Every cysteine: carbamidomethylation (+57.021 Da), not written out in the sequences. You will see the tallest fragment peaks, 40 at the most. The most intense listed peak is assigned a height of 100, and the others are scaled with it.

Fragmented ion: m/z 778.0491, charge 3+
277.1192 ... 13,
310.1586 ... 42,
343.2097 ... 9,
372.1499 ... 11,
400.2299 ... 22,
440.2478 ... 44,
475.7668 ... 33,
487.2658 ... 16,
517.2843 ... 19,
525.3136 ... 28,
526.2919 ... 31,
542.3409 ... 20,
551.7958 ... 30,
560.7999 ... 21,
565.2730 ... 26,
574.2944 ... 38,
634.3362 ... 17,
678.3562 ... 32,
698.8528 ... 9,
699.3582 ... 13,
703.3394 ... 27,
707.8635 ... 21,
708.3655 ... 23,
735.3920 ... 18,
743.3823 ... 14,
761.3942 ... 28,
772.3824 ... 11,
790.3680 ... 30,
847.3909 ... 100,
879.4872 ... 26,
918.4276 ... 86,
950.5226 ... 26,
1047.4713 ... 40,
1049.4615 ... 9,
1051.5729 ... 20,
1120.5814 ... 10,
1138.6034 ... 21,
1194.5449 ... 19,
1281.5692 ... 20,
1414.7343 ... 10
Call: RPSAIK(+226.08)ATSFEAGSESSGPAR
Probability correct: 90%
Elemental formula: C98H158N30O34S; Mass error: -1.0 ppm; Matched intensity: 79%; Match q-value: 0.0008; Source protein: NADH-quinone oxidoreductase subunit A (nuoA, Q1D8S2); Protein's organism: Myxococcus xanthus
Fragment matches:
277.1192	int FE
343.2097	y3
400.2299	y4
440.2478	b6(2+)
475.7668	b7(2+)
487.2658	y5
517.2843	b8-H2O(2+)
525.3136	b5
526.2919	b8(2+)
560.7999	b9-H2O(2+)
574.2944	y6
634.3362	b10-H2O(2+)
698.8528	b11-H2O(2+)
699.3582	b11-NH3(2+)
703.3394	y7
707.8635	b11(2+)
708.3655	b11(2+) isotope
743.3823	b12(2+)
772.3824	precursor-NH3(3+)
790.3680	y8
847.3909	y9
879.4872	b6
918.4276	y10
950.5226	b7
1047.4713	y11
1051.5729	b8
1120.5814	b9-H2O
1138.6034	b9
1194.5449	y12
1281.5692	y13
1414.7343	b11

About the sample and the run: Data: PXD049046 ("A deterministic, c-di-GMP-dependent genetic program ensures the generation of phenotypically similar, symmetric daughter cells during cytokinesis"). The specimen is from Myxococcus xanthus. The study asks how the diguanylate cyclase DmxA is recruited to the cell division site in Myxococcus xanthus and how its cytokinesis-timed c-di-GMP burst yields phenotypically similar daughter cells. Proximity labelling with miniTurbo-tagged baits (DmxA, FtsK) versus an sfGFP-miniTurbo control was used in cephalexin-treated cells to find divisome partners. Conditions of this sample: material: cells; treatment: biotin 100 µM and cephalexin 35 µg/ml; time: 4 h; medium: 1% CTT liquid medium; extract: streptavidin enrichment of biotinylated proteins, on-bead tryptic digest. Protein cleavage by trypsin. Instrument used: Orbitrap Exploris 480. Fragmentation used: HCD.